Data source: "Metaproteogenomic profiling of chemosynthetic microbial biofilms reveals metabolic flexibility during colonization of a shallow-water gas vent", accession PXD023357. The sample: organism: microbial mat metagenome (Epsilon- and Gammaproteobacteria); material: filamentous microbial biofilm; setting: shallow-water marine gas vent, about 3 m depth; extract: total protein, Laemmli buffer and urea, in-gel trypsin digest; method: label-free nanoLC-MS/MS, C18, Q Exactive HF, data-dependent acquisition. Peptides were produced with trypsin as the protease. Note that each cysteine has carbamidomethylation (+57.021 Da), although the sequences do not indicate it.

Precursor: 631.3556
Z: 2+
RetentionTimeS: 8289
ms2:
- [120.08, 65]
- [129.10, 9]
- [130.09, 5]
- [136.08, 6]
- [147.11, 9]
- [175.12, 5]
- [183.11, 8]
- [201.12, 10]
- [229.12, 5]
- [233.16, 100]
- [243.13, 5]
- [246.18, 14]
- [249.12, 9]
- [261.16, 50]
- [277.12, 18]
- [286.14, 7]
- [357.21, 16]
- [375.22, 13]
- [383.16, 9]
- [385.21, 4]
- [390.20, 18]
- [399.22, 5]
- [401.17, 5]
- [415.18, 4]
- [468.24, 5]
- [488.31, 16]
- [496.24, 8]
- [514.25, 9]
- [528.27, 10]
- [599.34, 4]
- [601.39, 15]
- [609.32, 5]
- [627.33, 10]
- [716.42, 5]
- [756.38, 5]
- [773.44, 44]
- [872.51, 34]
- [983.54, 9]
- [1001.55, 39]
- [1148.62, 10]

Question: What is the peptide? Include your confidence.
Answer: LFEVGDIIEVK (99%)

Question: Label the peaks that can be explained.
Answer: F immonium 120.08, y1-H2O 129.10, y1-NH3 130.09, y1 147.11, internal EV-CO 201.12, internal EV 229.12, a2 233.16, internal IE 243.13, y2 246.18, internal FE-CO 249.12, b2 261.16, internal FE 277.12, internal EVG 286.14, y3-H2O 357.21, y3 375.22, internal VGDI 385.21, b3 390.20, internal GDII 399.22, internal EVGD 401.17, y4 488.31, y5 601.39, y6 716.42, y7 773.44, y8 872.51, y9-H2O 983.54, y9 1001.55, y10 1148.62

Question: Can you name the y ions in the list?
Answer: y1, y2, y3, y4, y5, y6, y7, y8, y9 and y10.

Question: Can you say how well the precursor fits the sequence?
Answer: Error in ppm: +0.1 (calculated m/z 631.3556).

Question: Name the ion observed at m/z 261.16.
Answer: For m/z 261.16, the assignment is b2: the first 2 residues (LF), charge 1+.